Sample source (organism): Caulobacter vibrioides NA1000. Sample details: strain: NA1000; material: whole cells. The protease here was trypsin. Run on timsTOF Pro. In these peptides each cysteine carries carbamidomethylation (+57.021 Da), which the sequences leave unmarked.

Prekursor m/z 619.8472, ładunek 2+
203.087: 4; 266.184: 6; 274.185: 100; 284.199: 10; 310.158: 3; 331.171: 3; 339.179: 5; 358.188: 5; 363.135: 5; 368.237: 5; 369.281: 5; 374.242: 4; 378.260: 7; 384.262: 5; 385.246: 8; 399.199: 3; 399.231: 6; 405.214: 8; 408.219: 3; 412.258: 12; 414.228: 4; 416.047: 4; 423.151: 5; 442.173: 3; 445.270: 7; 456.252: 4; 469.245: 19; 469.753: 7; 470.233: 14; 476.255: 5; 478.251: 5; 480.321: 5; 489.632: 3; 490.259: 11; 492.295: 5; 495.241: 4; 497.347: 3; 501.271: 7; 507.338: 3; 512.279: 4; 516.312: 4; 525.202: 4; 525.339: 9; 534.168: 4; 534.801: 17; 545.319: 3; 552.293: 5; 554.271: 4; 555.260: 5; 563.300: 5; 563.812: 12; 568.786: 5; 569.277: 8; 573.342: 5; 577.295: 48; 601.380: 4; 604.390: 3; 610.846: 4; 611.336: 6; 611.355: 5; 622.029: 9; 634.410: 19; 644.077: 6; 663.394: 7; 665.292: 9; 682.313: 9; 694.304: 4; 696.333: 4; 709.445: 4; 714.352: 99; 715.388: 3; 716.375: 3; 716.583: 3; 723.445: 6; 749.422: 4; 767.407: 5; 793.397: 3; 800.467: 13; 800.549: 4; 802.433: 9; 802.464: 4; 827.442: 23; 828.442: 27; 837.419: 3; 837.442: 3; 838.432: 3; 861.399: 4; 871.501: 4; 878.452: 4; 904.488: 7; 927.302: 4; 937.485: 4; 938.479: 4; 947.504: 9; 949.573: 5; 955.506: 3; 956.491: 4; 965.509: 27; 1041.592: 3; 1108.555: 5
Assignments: y2 (274.185); y4 (490.259); y5 (577.295); y6 (714.352); y7 (827.442); y7++ (414.228); y8 (955.506); y8++ (478.251); y9++ (534.801); y10++ (563.300); b3 (284.199); b4 (412.258); b5 (525.339); b7 (749.422); b9 (965.509); y6-H2O (696.333); y7-H2O++ (405.214); y8-H2O (937.485); y8-NH3 (938.479); y8-H2O++ (469.245); y10-NH3 (1108.555); b3-H2O (266.184); b5-H2O (507.338); b9-H2O (947.504); a4 (384.262); a5 (497.347); parent-H2O++ (610.846); parent-NH3++ (611.336); internal-LQLH (492.295)
Peptide call: LGLQLHSTDVR [0.99]
Molecular formula: C53H91N17O17
Calculated mass: 1237.6779 Da
Precursor error: +1.6 ppm
Intensity explained: 54%
Species: Caulobacter vibrioides
Precursor neutral mass: 1237.680 Da
Order taken from the database: T8-D9, V10-R11